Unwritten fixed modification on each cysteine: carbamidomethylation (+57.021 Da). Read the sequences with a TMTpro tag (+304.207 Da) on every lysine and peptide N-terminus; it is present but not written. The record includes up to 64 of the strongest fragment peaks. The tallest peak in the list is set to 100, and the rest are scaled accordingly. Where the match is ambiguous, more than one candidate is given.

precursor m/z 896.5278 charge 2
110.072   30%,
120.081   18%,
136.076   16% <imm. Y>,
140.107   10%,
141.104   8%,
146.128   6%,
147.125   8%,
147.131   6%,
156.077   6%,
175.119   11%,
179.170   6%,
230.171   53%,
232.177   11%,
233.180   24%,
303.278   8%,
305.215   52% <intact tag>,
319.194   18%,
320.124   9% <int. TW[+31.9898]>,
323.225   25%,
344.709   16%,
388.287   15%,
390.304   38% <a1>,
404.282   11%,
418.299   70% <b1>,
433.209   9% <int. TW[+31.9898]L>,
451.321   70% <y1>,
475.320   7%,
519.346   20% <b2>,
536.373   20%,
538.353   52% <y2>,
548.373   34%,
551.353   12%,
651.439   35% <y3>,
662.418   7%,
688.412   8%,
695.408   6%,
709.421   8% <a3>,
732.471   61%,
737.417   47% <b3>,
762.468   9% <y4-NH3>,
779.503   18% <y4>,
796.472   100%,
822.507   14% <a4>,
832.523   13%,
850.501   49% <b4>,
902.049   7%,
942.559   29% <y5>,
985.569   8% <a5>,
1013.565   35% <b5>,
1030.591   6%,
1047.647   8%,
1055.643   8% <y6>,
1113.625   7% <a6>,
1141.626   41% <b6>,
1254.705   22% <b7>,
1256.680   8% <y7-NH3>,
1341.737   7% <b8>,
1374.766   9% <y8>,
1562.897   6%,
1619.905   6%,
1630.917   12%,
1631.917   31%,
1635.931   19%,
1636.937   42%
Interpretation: LTW[+31.9898]LYQLSK (0.90)
Molecular formula: C72[13C]14H136N14[15N]4O22 | Calculated mass: 1791.0428 Da | Error: -1.0 ppm | Explained intensity: 50% | Protein match: Cullin-1 (CUL1, Q13616) | Organism: Homo sapiens | Observed mass: 1791.041 Da

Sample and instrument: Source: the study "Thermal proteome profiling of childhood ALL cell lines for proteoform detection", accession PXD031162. The sample derives from Homo sapiens. Conditions of this sample: material: cells; health: childhood B cell precursor acute lymphoblastic leukemia; extract: soluble protein after heat treatment; fraction: 55. Proteolytic enzyme: trypsin. Instrument: Q Exactive HF; fragmentation: HCD.